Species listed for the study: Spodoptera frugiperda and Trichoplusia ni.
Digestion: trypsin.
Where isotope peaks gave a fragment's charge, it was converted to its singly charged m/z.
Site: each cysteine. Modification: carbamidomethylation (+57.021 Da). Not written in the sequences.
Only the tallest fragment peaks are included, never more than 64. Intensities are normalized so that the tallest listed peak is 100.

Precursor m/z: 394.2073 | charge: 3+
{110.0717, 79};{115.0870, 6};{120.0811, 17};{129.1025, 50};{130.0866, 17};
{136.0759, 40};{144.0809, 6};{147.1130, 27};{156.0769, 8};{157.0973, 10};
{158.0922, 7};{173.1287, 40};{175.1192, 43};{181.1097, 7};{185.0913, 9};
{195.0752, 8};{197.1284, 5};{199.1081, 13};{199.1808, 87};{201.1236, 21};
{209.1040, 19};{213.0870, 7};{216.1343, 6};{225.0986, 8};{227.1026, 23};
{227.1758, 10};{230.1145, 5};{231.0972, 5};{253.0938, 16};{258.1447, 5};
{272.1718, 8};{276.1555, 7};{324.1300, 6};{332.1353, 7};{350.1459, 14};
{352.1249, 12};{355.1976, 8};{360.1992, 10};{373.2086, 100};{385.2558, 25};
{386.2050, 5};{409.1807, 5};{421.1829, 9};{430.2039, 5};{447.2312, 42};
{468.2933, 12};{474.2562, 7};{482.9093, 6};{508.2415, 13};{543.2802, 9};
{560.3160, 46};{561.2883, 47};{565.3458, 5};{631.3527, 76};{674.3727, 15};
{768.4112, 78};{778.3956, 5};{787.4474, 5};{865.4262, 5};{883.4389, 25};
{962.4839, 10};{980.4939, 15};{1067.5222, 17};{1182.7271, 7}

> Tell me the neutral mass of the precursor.
1179.600 Da, from (m/z − 1.00728) × 3.

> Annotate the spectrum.
175.1192 = y(1); 360.1992 = y(3); 447.2312 = y(4); 560.3160 = y(5); 631.3527 = y(6); 768.4112 = y(7); 883.4389 = y(8); 980.4939 = y(9); 1067.5222 = y(10); 201.1236 = b(2); 158.0922 = y(1)-NH3; 430.2039 = y(4)-NH3; 865.4262 = y(8)-H2O; 962.4839 = y(9)-H2O; 173.1287 = a(2); 157.0973 = int. SP-CO; 181.1097 = int. HA-CO; 185.0913 = int. SP; 209.1040 = int. HA; 213.0870 = int. PD; 225.0986 = int. DH-CO; 253.0938 = int. DH; 258.1447 = int. LSG; 324.1300 = int. DHA; 350.1459 = int. PDH; 386.2050 = int. LSGQ; 421.1829 = int. PDHA; 110.0717 = imm(H)

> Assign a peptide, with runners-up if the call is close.
ISPDHALSGQR
Reliability: secure

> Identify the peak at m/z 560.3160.
m/z 560.3160 = y(5); the last 5 residues (LSGQR), charge 1+.

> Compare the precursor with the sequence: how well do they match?
Calc. m/z 394.2072, error +0.4 ppm.